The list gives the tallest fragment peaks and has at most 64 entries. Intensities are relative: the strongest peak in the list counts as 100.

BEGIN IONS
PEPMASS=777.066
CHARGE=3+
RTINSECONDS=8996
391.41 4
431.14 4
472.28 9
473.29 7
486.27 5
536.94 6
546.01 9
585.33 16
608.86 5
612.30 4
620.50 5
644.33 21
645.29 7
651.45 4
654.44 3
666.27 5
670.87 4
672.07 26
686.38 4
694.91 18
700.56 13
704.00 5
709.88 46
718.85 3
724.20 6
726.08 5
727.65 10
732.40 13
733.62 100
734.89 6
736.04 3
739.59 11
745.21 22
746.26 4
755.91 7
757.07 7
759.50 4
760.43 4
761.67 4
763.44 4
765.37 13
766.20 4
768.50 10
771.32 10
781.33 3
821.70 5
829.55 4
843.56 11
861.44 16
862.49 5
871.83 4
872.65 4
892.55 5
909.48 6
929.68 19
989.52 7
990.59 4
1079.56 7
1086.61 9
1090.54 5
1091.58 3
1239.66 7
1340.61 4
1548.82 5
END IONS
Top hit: [TMT6plex]-AANVFEQTC[Carbamidomethyl]GLQHGDRLAL, secure, 99%
Calculated monoisotopic mass: 2328.1848 Da; Cleavages seen: 16 of 18; Neutral mass: 2328.176 Da; Termini: one end was not made by the enzyme
Explained peaks:
733.62	b18 3+
709.88	b17 3+
672.07	b16 3+
644.33	y6
929.68	b15 2+
861.44	b6
585.33	b4
732.40	b5
843.56	b13 2+
771.32	prec-H2O 3+
727.65	b18-H2O 3+ or b18-NH3 3+
546.01	b8 2+
472.28	y4
1079.56	y10
989.52	b7
1239.66	y11
734.89	y13 2+
909.48	y8
486.27	b3
620.50	y11 2+
1090.54	b8
862.49	b6 13C
1548.82	b12
990.59	b7 13C
1340.61	y12
763.44	y7-H2O
670.87	y12 2+
871.83	b14 2+
1091.58	b8 13C
654.44	b10 2+
781.33	y7

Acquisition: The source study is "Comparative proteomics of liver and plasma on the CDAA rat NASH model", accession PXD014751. Organism of origin: Rattus norvegicus. Sample details: strain: Han Wistar (RjHan:WI); time: 12 weeks on diet; diet: CDAA and CSAA animals mixed in one TMT plex. Digestion was done with trypsin. The peptide ions were fragmented by CID; the mass spectrometer was Orbitrap Fusion Lumos. Fragment m/z values are accurate only to about 0.5.